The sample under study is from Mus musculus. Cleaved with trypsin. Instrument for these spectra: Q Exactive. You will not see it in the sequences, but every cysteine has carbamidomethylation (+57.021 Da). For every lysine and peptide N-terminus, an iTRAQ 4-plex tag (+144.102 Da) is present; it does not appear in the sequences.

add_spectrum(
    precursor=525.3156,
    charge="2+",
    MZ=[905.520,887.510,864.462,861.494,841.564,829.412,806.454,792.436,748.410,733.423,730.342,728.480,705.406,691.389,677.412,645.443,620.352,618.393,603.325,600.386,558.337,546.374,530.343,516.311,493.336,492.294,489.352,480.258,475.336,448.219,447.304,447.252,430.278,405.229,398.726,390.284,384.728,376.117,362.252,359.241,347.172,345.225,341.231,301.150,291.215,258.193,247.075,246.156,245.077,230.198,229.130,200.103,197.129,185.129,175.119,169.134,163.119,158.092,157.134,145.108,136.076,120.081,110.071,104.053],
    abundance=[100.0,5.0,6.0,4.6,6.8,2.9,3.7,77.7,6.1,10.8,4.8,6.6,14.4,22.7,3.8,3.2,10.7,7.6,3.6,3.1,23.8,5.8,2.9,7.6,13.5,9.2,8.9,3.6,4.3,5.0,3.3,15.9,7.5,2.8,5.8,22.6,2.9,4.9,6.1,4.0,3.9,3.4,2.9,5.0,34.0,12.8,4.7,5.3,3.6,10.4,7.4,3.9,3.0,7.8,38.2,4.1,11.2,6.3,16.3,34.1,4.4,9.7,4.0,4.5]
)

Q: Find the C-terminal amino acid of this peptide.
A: R, that is, arginine.

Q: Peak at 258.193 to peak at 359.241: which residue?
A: Spacing 101.048 -> threonine (T), residue mass 101.048.

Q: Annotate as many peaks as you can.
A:
y1: 175.12
y2: 246.16
y3: 345.23
y4: 492.29
y5: 620.35
y6: 691.39
y7: 792.44
b1: 258.19
b2: 359.24
b3: 430.28
b4: 558.34
b5: 705.41
y1-NH3: 158.09
y2-NH3: 229.13
y5-NH3: 603.33
b2-H2O: 341.23
a1: 230.20
a4: 530.34
a5: 677.41
precursor-H2O++: 516.31
internal-TAQ: 301.15
internal-AQF: 347.17
internal-TAQF: 448.22
immonium F: 120.08
cleaved tag: 145.11

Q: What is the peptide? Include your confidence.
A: LTAQFVAR
Confidence: 99%

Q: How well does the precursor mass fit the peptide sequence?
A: Theoretical m/z 525.3148; mass error +1.5 ppm.

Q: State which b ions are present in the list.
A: b1, b2, b3, b4 and b5.

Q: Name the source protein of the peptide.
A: Splicing factor 3A subunit 1 (Sf3a1, Q8K4Z5), residues 169 to 176 (not unique: other genes encoding it, 1).